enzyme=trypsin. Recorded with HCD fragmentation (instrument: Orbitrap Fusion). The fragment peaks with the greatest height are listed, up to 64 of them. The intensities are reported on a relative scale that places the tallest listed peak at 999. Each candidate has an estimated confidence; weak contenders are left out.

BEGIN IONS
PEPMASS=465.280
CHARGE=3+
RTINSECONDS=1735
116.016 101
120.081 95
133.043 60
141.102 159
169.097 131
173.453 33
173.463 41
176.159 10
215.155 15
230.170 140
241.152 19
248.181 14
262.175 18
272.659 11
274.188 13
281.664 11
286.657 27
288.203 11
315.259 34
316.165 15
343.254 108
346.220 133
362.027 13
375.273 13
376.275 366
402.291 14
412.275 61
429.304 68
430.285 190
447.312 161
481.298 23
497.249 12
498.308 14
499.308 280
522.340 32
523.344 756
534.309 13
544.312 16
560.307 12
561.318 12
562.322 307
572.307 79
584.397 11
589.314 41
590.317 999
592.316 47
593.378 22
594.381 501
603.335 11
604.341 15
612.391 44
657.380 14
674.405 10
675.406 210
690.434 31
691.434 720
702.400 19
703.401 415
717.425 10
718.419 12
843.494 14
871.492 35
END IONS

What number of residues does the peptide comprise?
Its length is 8 residues.

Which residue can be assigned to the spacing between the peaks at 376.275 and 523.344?
Spacing 147.069 -> phenylalanine (F), residue mass 147.068.

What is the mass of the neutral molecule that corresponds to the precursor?
The calculation (m/z − 1.00728) × 3 returns 1392.818 Da.

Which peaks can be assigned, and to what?
imm. F 120.081
imm. C(cam) 133.043
internal PA-CO 141.102
internal PA 169.097
whole tag 230.170
y2 2+ 262.175
a1 315.259
internal PAF 316.165
b1 343.254
y4 2+ 346.220
y1 376.275
a2 402.291
b2-H2O 412.275
b2 430.285
y2 523.344
a3 562.322
b3-H2O 572.307
b3 590.317
y3 594.381
y4-NH3 674.405
a4 675.406
y4 691.434
b4 703.401
a6 843.494
b6 871.492

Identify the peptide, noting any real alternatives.
[+229.1629]-LSC[+57.0215]LPAFK[+229.1629] (0.99)

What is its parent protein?
Cytoplasmic dynein 1 heavy chain 1 (DYNC1H1, Q14204), residues 3938 to 3945.

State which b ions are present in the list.
b1, b2, b3, b4 and b6.

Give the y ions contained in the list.
y1, y2, y3 and y4.